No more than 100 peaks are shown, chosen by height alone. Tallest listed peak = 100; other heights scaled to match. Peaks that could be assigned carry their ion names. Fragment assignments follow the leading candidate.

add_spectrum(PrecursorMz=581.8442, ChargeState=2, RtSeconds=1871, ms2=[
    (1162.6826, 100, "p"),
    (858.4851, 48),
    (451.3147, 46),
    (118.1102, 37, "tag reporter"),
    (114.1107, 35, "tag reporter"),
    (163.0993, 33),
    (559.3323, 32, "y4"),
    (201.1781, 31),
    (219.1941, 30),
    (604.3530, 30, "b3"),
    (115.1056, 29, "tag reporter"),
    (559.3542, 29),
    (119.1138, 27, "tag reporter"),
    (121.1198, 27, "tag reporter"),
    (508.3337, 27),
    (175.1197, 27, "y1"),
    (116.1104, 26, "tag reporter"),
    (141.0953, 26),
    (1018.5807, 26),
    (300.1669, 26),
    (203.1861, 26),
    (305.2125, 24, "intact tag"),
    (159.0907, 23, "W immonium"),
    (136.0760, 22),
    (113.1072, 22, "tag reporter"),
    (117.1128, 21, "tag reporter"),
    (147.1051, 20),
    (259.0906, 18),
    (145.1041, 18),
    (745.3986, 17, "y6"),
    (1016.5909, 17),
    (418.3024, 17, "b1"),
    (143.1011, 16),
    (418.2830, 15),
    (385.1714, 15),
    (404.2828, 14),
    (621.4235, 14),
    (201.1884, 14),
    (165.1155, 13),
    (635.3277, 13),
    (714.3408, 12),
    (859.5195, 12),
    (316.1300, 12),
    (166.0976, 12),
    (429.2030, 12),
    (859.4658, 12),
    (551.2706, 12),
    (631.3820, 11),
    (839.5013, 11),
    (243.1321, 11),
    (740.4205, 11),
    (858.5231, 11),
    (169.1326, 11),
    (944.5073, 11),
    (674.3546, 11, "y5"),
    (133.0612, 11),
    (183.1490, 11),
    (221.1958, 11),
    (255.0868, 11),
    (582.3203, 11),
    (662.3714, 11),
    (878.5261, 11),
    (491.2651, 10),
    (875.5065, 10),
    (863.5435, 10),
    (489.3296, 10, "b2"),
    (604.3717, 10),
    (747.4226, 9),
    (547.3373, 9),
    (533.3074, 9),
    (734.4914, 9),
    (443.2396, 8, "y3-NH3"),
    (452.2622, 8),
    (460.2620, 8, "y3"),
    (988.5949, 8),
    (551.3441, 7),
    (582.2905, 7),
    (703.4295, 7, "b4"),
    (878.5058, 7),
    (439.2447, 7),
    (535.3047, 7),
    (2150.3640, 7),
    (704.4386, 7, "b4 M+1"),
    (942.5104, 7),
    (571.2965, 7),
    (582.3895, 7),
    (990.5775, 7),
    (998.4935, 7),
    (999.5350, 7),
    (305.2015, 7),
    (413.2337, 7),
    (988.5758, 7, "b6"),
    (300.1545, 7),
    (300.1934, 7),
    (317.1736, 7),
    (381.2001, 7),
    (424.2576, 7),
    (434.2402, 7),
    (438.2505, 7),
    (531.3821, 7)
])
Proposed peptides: {"(itraq8)-LADVWVR": "90%"}
Modified residues: an iTRAQ 8-plex tag on the N-terminus | Formula: C47[13C]7H87N14[15N]O13 | Calculated monoisotopic mass: 1161.6813 Da | Mass error: -6.4 ppm | Matched intensity: 35% | Bonds covered: 5 of 6

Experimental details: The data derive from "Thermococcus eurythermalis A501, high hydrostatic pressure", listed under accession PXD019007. The sample under study is from Thermococcus eurythermalis. Recorded for this sample: strain: A501; material: cells; medium: Thermococcales rich medium; genome: CP008887-CP008888. Digestion enzyme: trypsin. For these measurements the instrument was TripleTOF 5600.